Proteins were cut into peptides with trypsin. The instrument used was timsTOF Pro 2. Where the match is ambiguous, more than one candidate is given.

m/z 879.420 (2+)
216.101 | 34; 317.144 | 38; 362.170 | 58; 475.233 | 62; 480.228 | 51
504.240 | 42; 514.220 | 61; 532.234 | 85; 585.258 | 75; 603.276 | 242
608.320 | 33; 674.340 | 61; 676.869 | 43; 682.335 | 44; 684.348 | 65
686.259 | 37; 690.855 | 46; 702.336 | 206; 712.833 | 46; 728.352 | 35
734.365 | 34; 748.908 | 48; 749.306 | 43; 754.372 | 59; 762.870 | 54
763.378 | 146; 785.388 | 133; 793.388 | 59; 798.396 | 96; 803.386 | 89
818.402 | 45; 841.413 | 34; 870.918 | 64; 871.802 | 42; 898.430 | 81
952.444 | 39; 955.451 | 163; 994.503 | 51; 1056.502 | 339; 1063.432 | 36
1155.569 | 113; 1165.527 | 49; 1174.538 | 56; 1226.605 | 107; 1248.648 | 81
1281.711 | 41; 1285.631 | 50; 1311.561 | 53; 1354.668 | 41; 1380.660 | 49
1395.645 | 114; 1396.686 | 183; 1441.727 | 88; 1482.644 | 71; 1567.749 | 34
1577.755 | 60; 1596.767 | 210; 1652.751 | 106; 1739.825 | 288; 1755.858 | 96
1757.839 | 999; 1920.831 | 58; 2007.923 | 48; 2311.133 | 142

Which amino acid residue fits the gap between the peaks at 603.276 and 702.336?
The gap equals 99.060 and corresponds to valine (V), which has a residue mass of 99.068.

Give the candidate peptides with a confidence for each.
* SQTSQAVTGGHTQIQAGS (prob. 0.99)

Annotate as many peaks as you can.
ion	m/z
p	1757.839
y11	1056.502
b6	603.276
b7	702.336
b14	1396.686
y10	955.451
b8-18	785.388
y12	1155.569
y13	1226.605
b16(2+)	798.396
b8	803.386
b5	532.234
y9	898.430
b6-18	585.258
p-17(2+)	870.918
b5-18	514.220
a7	674.340
b16-18	1577.755
b15-17(2+)	754.372
y4	362.170
b15(2+)	762.870
y15-17(2+)	712.833
b17-17(2+)	818.402
a5	504.240
y14	1354.668
b3	317.144
b2	216.101
y8	841.413

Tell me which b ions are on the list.
b2, b3, b5, b6, b7, b8, b14, b15 and b16.

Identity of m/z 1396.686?
What appears at m/z 1396.686 is b14, namely the first 14 residues (SQTSQAVTGGHTQI), charge 1+.

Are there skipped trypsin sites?
Missed cleavages: none.